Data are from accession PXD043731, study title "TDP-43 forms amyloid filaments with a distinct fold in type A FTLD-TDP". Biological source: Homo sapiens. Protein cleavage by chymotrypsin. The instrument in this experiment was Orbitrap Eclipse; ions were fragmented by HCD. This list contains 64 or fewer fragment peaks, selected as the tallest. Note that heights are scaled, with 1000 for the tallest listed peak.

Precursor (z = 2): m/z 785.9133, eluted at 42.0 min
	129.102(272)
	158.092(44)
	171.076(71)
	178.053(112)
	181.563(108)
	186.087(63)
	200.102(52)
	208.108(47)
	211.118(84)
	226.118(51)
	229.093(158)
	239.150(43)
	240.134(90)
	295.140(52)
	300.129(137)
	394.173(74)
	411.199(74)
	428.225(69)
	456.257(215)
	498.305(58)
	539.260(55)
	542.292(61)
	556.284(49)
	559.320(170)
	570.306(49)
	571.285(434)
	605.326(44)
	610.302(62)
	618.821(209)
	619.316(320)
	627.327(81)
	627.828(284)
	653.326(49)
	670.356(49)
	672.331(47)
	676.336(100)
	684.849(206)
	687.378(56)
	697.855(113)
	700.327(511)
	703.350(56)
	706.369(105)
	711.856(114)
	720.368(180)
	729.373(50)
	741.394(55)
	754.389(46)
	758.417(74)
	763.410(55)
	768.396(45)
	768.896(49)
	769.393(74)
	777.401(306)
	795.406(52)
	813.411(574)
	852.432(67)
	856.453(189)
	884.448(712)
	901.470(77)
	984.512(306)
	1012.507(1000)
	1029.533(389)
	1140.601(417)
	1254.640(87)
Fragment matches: 158.09 -> NA-CO internal, 186.09 -> NA internal, 200.10 -> AQ internal, 211.12 -> b2-NH3, 229.09 -> NN internal, 300.13 -> NNA internal, 428.23 -> KNNA internal, 456.26 -> b4, 542.29 -> y5-NH3, 559.32 -> y5, 571.29 -> b5, 618.82 -> b11-H2O++, 619.32 -> b11-NH3++, 627.83 -> b11++, 670.36 -> y6-NH3, 672.33 -> a6, 676.34 -> b12-NH3++, 684.85 -> b12++, 687.38 -> y6, 700.33 -> b6, 711.86 -> b13-NH3++, 720.37 -> b13++, 741.39 -> y7-NH3, 758.42 -> y7, 777.40 -> precursor-NH3++, 795.41 -> b7-H2O, 813.41 -> b7, 856.45 -> a8, 884.45 -> b8, 984.51 -> a9, 1012.51 -> b9, 1140.60 -> b10, 1254.64 -> b11
Sequences that fit:
1) ARLDDEIAQKNNAL [firm, 99%]
Mods: none | Elemental formula: C65H111N21O24 | Calculated mass: 1569.8111 Da | Source protein: Myosin-11 (MYH11, P35749) | Taxon: Homo sapiens | Order taken from the database: A1-D4